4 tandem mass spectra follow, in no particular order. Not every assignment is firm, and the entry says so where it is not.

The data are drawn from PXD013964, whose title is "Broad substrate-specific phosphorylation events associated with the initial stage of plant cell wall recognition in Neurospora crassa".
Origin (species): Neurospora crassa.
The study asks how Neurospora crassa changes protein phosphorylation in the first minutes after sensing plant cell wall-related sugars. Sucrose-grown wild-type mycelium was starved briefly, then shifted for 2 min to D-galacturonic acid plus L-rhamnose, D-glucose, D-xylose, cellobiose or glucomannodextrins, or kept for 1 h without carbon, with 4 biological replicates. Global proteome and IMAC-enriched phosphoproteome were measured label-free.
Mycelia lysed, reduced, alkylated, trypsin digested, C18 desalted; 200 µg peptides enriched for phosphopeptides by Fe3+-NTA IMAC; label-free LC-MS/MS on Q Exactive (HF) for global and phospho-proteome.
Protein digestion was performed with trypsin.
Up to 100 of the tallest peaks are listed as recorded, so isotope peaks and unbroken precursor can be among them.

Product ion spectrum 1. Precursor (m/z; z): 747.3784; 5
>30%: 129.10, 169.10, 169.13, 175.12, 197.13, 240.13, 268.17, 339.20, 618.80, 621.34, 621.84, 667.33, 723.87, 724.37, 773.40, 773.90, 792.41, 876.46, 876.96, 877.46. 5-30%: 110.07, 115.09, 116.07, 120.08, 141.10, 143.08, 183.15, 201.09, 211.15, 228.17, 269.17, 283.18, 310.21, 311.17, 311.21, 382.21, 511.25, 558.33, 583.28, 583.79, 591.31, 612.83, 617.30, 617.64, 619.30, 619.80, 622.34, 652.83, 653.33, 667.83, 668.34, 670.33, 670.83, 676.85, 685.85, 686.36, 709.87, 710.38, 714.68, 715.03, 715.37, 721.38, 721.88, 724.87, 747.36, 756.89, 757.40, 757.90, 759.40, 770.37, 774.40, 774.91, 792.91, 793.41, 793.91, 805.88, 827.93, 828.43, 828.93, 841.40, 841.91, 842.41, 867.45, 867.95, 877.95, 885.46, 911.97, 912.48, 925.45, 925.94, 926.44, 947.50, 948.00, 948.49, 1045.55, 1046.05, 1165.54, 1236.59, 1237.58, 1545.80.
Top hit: VKGDLGHEAEEAPLVPVAAPAAAAEPAASRVS(ph)STLDR
Assignment confidence: likely, 80%
Alternative assignments: VKGDLGHEAEEAPLVPVAAPAAAAEPAAS(ph)RVSSTLDR [long shot, 10%]
From protein: Coatomer subunit delta (NCU00493, Q7RWT5); Precursor neutral mass: 3731.856 Da
Marked peaks under the best match:
  175.12 y(1)
  591.31 y(5)
  670.33 y(12)^2
  770.37 y(14)^2
  805.88 y(15)^2
  841.40 y(16)^2
  925.45 y(18)^2
  617.30 y(18)^3
  228.17 b(2)
  1165.54 b(11)
  583.28 b(11)^2
  1236.59 b(12)
  618.80 b(12)^2
  667.33 b(13)^2
  723.87 b(14)^2
  1545.80 b(15)
  773.40 b(15)^2
  759.40 y(7)-H3PO4
  621.34 y(12)-H3PO4^2
  685.85 y(13)-H3PO4^2
  721.38 y(14)-H3PO4^2
  756.89 y(15)-H3PO4^2
  792.41 y(16)-H3PO4^2
  827.93 y(17)-H3PO4^2
  876.46 y(18)-H3PO4^2
  911.97 y(19)-H3PO4^2
  947.50 y(20)-H3PO4^2
  1045.55 y(22)-H3PO4^2
  211.15 b(2)-NH3
  268.17 b(3)-NH3
  382.21 b(4)-H2O
  115.09 internal-AA-CO
  141.10 internal-AP-CO
  143.08 internal-AA
  169.10 internal-AP
  169.13 internal-VP-CO
  197.13 internal-VP
  201.09 internal-EA
  240.13 internal-AAP
  310.21 internal-PLV
  311.17 internal-AAPA
  339.20 internal-PVAA
  511.25 internal-PAAAAE
  110.07 immonium H
  269.17 b(3)-NH3+i
  617.64 y(18)^3+i
  619.30 b(12)^2+i
  619.80 b(12)^2+2i
  621.84 y(12)-H3PO4^2+i
  622.34 y(12)-H3PO4^2+2i
  667.83 b(13)^2+i
  670.83 y(12)^2+i
  721.88 y(14)-H3PO4^2+i
  724.37 b(14)^2+i
  724.87 b(14)^2+2i
  757.40 y(15)-H3PO4^2+i
  773.90 b(15)^2+i
  774.40 b(15)^2+2i
  774.91 b(15)^2+3i
  792.91 y(16)-H3PO4^2+i
  793.41 y(16)-H3PO4^2+2i
  828.43 y(17)-H3PO4^2+i
  828.93 y(17)-H3PO4^2+2i
  841.91 y(16)^2+i
  842.41 y(16)^2+2i
  876.96 y(18)-H3PO4^2+i
  877.46 y(18)-H3PO4^2+2i
  877.95 y(18)-H3PO4^2+3i
  912.48 y(19)-H3PO4^2+i
  925.94 y(18)^2+i
  926.44 y(18)^2+2i
  948.00 y(20)-H3PO4^2+i
  1046.05 y(22)-H3PO4^2+i

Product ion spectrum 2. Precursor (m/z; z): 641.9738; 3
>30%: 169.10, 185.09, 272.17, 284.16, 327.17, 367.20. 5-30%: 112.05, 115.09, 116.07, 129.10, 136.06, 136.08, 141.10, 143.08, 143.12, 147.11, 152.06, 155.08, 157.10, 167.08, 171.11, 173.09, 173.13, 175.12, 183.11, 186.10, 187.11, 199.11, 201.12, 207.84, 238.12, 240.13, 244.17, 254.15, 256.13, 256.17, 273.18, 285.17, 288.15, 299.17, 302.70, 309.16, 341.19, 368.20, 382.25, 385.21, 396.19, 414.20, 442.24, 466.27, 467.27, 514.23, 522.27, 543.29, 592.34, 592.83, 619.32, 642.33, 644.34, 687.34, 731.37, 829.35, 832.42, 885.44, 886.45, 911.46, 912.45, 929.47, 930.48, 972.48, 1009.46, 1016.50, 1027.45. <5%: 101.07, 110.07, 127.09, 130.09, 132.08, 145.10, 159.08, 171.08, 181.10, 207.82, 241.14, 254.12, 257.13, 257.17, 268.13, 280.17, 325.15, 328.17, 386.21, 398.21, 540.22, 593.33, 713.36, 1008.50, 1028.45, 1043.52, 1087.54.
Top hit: (ac)-AAVTVSPAASPTSTTTS(ph)PR
Assignment confidence: very likely, 95%
Elemental formula: C77H131N22O33P; Theoretical neutral mass: 1922.8987 Da; Mass error: +0.5 ppm; From protein: Chitin synthase activator (NCU09322, V5IRJ9); Precursor neutral mass: 1922.900 Da
Marked peaks:
  175.12 y(1)
  272.17 y(2)
  540.22 y(4)
  829.35 y(7)
  1027.45 y(9)
  514.23 y(9)^2
  185.09 b(2)
  284.16 b(3)
  385.21 b(4)
  442.24 y(4)-H3PO4
  543.29 y(5)-H3PO4
  644.34 y(6)-H3PO4
  731.37 y(7)-H3PO4
  832.42 y(8)-H3PO4
  929.47 y(9)-H3PO4
  1016.50 y(10)-H3PO4
  1087.54 y(11)-H3PO4
  167.08 b(2)-H2O
  367.20 b(4)-H2O
  466.27 b(5)-H2O
  157.10 a(2)
  256.17 a(3)
  115.09 internal-AA-CO
  141.10 internal-PA-CO
  143.08 internal-AA
  143.12 internal-AV-CO
  159.08 internal-AS
  169.10 internal-PA
  171.11 internal-AV
  173.13 internal-VT-CO
  181.10 internal-PT-H2O
  183.11 internal-VT-H2O
  187.11 internal-VS
  199.11 internal-PT
  201.12 internal-VT
  238.12 internal-SPA-H2O
  240.13 internal-PAA
  256.13 internal-SPA
  288.15 internal-TVS
  327.17 internal-SPAA
  186.10 b(2)+i
  241.14 internal-PAA+i
  257.13 internal-SPA+i
  273.18 y(2)+i
  285.17 b(3)+i
  328.17 internal-SPAA+i
  368.20 b(4)-H2O+i
  467.27 b(5)-H2O+i
  1028.45 y(9)+i

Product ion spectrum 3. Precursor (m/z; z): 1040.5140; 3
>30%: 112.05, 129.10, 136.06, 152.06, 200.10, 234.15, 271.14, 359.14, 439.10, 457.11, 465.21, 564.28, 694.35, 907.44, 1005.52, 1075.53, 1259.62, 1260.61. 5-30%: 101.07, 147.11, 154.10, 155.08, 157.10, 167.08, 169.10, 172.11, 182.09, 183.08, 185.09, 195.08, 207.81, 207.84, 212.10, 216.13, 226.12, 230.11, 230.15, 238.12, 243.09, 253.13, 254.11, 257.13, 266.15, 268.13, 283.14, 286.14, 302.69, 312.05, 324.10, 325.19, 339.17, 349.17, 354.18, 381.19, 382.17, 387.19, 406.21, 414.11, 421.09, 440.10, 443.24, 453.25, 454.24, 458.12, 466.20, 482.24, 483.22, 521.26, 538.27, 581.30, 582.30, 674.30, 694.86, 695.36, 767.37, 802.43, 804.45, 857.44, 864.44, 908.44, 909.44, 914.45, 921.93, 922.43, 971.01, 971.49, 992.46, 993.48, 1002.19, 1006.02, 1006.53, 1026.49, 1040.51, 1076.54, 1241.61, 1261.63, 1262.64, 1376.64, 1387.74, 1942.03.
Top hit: QAAQTVADVKS(ph)PVQQTKPSPAPTSTTADSK
Assignment confidence: very likely, 90%
Elemental formula: C128H216N37O51P; Theoretical neutral mass: 3118.5184 Da; Mass error: +0.6 ppm; From protein: LsmAD domain-containing protein (NCU05400, Q1K8R9); Precursor neutral mass: 3118.520 Da
Marked peaks:
  147.11 y(1)
  234.15 y(2)
  349.17 y(3)
  521.26 y(5)
  907.44 y(9)
  1075.53 y(11)
  538.27 y(11)^2
  1259.62 y(13)
  694.35 y(14)^2
  971.01 y(19)^2
  200.10 b(2)
  271.14 b(3)
  129.10 y(1)-H2O
  216.13 y(2)-H2O
  1241.61 y(13)-H2O
  864.44 y(17)-NH3^2
  1005.52 y(20)-H3PO4^2
  182.09 b(2)-H2O
  183.08 b(2)-NH3
  253.13 b(3)-H2O
  254.11 b(3)-NH3
  381.19 b(4)-H2O
  382.17 b(4)-NH3
  482.24 b(5)-H2O
  483.22 b(5)-NH3
  581.30 b(6)-H2O
  767.37 b(8)-H2O
  101.07 a(1)
  172.11 a(2)
  157.10 internal-PS-CO
  167.08 internal-PS-H2O
  169.10 internal-PA
  185.09 internal-PS
  212.10 internal-QT-H2O
  230.11 internal-QT
  230.15 internal-TK
  257.13 internal-QQ
  266.15 internal-PAP
  286.14 internal-VAD
  325.19 internal-PVQ
  387.19 internal-TVAD
  453.25 internal-PVQQ
  694.86 y(14)^2+i
  908.44 y(9)+i
  1006.02 y(20)-H3PO4^2+i
  1076.54 y(11)+i
  1260.61 y(13)+i

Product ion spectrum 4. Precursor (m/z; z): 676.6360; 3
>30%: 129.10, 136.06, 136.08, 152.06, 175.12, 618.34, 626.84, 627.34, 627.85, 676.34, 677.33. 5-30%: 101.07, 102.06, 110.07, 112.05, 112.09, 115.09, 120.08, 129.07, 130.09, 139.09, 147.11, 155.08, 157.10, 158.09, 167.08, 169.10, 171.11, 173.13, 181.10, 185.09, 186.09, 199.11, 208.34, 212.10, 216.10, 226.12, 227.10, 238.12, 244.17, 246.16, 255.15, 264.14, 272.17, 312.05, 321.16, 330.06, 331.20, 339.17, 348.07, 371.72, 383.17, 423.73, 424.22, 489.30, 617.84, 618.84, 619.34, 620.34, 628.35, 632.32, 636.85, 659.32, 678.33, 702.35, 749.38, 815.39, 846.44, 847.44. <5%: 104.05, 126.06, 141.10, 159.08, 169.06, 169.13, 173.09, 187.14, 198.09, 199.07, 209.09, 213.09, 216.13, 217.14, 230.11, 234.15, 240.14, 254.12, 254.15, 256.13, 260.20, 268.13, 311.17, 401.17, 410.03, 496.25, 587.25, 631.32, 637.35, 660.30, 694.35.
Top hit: ANNTIT(ph)PSSSEPEMTQIK
Assignment confidence: toss-up, 40%
Alternative assignments: ANNTITPS(ph)SSEPEMTQIK [long shot, 20%]; ANNTITPSS(ph)SEPEMTQIK [long shot, 15%]; ANNTITPSSS(ph)EPEMTQIK [long shot, 15%]
From protein: DUF914 domain membrane protein (NCU00542, Q7SCI3); Precursor neutral mass: 2026.886 Da
Marked peaks under the best match:
  147.11 y(1)
  260.20 y(2)
  489.30 y(4)
  620.34 y(5)
  749.38 y(6)
  846.44 y(7)
  423.73 y(7)^2
  186.09 b(2)
  401.17 b(4)
  129.10 y(1)-H2O
  130.09 y(1)-NH3
  169.06 b(2)-NH3
  383.17 b(4)-H2O
  496.25 b(5)-H2O
  694.35 b(7)-H3PO4
  158.09 a(2)
  101.07 immonium Q
  102.06 immonium E
  104.05 immonium M
  424.22 y(7)^2+i
  847.44 y(7)+i